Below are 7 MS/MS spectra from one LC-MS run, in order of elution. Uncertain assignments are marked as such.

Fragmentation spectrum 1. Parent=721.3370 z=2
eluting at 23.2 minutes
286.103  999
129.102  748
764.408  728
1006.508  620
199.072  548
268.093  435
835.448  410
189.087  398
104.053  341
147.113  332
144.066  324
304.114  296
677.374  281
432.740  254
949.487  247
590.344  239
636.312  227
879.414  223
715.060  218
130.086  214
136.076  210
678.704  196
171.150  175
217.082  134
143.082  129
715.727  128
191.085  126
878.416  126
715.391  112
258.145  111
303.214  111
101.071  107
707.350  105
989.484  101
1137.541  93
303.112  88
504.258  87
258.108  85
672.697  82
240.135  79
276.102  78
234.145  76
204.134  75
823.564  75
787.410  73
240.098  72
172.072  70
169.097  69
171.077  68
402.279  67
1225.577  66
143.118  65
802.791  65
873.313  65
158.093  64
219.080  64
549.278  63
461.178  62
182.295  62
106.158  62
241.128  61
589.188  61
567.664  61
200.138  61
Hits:
1) DTSMGNASSGMVRK selected as M+1 | 99%
Formula: C55H97N19O22S2
Peak annotations: y1 (147.113), y2 (303.214), y3 (402.279), y5 (590.344), y6 (677.374), y7 (764.408), y8 (835.448), y9 (949.487), y10 (1006.508), y11 (1137.541), b2 (217.082), b3 (304.114), y1-18 (129.102), y1-17 (130.086), y10-17 (989.484), b2-18 (199.072), b3-18 (286.103), b6-17 (589.188), a2 (189.087), internal GN (172.072), internal SM-28 (191.085), internal SM (219.080), internal SMG (276.102), internal MGN (303.112), M immonium (104.053)

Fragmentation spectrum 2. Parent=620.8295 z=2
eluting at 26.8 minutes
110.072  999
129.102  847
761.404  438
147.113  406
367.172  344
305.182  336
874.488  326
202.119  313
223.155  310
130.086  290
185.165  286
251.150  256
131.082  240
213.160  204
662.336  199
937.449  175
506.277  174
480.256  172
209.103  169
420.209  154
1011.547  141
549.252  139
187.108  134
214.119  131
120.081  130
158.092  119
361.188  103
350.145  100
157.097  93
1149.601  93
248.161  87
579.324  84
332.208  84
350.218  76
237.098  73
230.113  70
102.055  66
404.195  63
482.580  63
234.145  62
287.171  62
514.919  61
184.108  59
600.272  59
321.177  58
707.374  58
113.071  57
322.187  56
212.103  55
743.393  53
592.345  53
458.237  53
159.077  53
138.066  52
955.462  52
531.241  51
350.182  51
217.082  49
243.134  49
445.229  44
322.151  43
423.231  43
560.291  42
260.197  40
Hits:
1) [+57.0215]-TAHIVLEDGTK | 90%
Formula: C53H89N15O19
Peak annotations: y1 (147.113), y2 (248.161), y3 (305.182), y4 (420.209), y5 (549.252), y6 (662.336), y7 (761.404), y8 (874.488), y9 (1011.547), y9^2 (506.277), b1 (159.077), b2 (230.113), b3 (367.172), b4 (480.256), b5 (579.324), y1-18 (129.102), y1-17 (130.086), y3-18 (287.171), y5-18 (531.241), y7-18 (743.393), b2-18 (212.103), a1 (131.082), a2 (202.119), internal IV-28 (185.165), internal AH (209.103), internal IV (213.160), internal HI-28 (223.155), internal LE (243.134), internal HI (251.150), internal AHI (322.187), internal HIV (350.218), E immonium (102.055), H immonium (110.072)

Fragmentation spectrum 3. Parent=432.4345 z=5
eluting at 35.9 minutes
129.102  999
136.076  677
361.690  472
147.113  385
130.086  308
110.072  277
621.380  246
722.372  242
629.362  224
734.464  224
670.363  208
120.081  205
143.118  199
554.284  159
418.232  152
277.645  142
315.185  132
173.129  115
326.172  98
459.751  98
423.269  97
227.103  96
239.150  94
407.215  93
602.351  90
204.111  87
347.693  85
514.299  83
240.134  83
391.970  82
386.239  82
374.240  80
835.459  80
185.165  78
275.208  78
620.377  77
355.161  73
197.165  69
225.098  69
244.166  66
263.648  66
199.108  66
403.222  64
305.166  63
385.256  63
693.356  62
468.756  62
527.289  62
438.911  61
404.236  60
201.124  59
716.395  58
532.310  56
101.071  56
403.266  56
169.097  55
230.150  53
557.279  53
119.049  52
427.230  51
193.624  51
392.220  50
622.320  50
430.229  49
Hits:
1) LARASGNYATVISHNPETKK selected as M+1 | 90%
Formula: C93H153N29O30
Peak annotations: y1 (147.113), y2 (275.208), y5 (602.351), y6 (716.395), y7^2 (427.230), y9^2 (527.289), b7 (670.363), y1-18 (129.102), y1-17 (130.086), H immonium (110.072), Y immonium (136.076)

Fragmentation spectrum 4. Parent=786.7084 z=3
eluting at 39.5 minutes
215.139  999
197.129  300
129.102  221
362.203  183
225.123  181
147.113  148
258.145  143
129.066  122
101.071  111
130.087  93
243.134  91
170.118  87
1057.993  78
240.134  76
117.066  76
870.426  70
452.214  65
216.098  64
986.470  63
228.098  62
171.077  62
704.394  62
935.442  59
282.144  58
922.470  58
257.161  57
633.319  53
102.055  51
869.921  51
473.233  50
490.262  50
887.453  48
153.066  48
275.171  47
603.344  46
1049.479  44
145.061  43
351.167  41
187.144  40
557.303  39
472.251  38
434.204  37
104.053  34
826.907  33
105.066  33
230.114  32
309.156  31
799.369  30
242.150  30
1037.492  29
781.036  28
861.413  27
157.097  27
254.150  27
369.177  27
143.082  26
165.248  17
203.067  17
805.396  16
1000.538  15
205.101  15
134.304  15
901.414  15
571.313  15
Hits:
1) EIGSTMSGRKGTDDSMTLQSQK selected as M+1 | 99%
Formula: C93H161N29O38S2
Peak annotations: y1 (147.113), y2 (275.171), y3 (362.203), y4 (490.262), y5 (603.344), y6 (704.394), y8 (922.470), y9 (1037.492), y16^2 (869.921), y17^2 (935.442), y20^2 (1057.993), b2 (243.134), y1-18 (129.102), y1-17 (130.087), y2-18 (257.161), y2-17 (258.145), y4-18 (472.251), y4-17 (473.233), y16-17^2 (861.413), y20-17^2 (1049.479), b2-18 (225.123), b3-18 (282.144), b4-18 (369.177), b9-18 (901.414), a1 (102.055), a2 (215.139), internal GS-28 (117.066), internal GS (145.061), internal DS (203.067), internal QS (216.098), internal LQ (242.150), Q immonium (101.071), M immonium (104.053), y16^2 isotope (870.426)

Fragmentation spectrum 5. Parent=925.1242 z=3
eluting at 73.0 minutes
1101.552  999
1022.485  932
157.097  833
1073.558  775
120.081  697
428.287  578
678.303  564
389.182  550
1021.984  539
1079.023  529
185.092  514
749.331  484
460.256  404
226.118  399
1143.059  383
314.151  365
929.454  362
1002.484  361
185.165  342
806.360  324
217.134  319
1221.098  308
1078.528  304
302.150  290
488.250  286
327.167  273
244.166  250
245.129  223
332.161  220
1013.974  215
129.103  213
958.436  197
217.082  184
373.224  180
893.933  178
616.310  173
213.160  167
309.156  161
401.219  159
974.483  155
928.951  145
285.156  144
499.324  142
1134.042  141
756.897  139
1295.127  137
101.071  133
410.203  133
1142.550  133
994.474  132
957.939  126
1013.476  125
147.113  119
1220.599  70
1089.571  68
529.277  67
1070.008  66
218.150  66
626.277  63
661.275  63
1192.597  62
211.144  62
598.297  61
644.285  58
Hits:
1) SPFGVQIGEAC[+57.0215]NPNAC[+57.0215]RASGRGLQPK selected as M+2 | 65%
2) SPFGVQIGEAC[+57.0215]NPN[+0.9840]AC[+57.0215]RASGRGLQPK selected as M+1 | 20%
3) other | 15%
The extra dalton could be deamidation or an isotope peak.
Peak annotations (first sequence): y1 (147.113), y2 (244.166), y17^2 (928.951), y19^2 (1021.984), y20^2 (1078.528), y21^2 (1142.550), y23^2 (1220.599), b2 (185.092), b3 (332.161), b4 (389.182), b5 (488.250), b6 (616.310), y1-18 (129.103), y19-17^2 (1013.476), y20-17^2 (1070.008), y21-17^2 (1134.042), b3-18 (314.151), b6-18 (598.297), a2 (157.097), a5 (460.256), internal GVQ (285.156), internal PFG (302.150), internal PFGV (401.219), internal PFGVQ (529.277), Q immonium (101.071), F immonium (120.081), y17^2 isotope (929.454), y19-17^2 isotope (1013.974), y19^2 isotope (1022.485), y20^2 isotope (1079.023), y21^2 isotope (1143.059), y23^2 isotope (1221.098)

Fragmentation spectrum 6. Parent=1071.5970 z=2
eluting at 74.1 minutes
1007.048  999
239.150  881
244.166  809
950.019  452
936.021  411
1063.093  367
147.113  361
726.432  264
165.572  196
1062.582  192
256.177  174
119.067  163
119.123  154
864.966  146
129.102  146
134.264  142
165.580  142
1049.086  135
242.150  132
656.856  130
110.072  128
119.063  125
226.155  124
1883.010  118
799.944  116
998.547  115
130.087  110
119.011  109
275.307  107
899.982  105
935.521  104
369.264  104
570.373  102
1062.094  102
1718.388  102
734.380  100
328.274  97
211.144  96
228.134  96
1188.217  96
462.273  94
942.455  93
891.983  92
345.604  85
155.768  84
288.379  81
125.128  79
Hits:
1) VRIQTQPGYANTLREAVPK selected as M+1 | 90%
Formula: C94H157N29O28
Peak annotations: y1 (147.113), y2 (244.166), b2 (256.177), b3 (369.264), b6 (726.432), b14^2 (799.944), b16^2 (899.982), y1-18 (129.102), y1-17 (130.087), y2-18 (226.155), b2-17 (239.150), p-18^2 (1062.094), p-17^2 (1062.582), p-17^2 isotope (1063.093)

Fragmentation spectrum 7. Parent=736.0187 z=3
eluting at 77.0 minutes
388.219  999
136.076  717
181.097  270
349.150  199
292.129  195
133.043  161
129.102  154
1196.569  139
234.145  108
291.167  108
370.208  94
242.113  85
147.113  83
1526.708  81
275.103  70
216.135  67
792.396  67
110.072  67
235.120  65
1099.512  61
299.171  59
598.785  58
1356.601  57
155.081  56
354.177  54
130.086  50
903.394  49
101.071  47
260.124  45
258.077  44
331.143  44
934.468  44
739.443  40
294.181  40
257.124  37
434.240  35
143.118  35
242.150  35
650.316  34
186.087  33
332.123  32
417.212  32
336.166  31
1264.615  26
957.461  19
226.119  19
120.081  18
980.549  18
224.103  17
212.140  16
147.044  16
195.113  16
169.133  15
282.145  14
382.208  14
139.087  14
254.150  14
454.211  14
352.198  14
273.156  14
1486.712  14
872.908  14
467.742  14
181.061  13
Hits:
1) YQGLC[+57.0215]PPVPRSQGDFDPGSK selected as M+1 | 90%
Formula: C96H145N27O31S
Peak annotations: y1 (147.113), y2 (234.145), y3 (291.167), y4 (388.219), y6 (650.316), y15^2 (792.396), y18^2 (957.461), b2 (292.129), b3 (349.150), y1-18 (129.102), y1-17 (130.086), y2-18 (216.135), y3-18 (273.156), y4-18 (370.208), b2-17 (275.103), b3-18 (331.143), b3-17 (332.123), internal PG (155.081), internal QG (186.087), internal PP (195.113), internal PGS-18 (224.103), internal PGS (242.113), internal PPV (294.181), internal QGL (299.171), internal C[+57.0215]PPV (454.211), Q immonium (101.071), F immonium (120.081), C(cam) immonium (133.043), Y immonium (136.076)

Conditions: Biological source: Mus musculus. Sample details: fraction: SAX fraction pH 11. Proteins were cut into peptides with trypsin. Fragmentation used: HCD.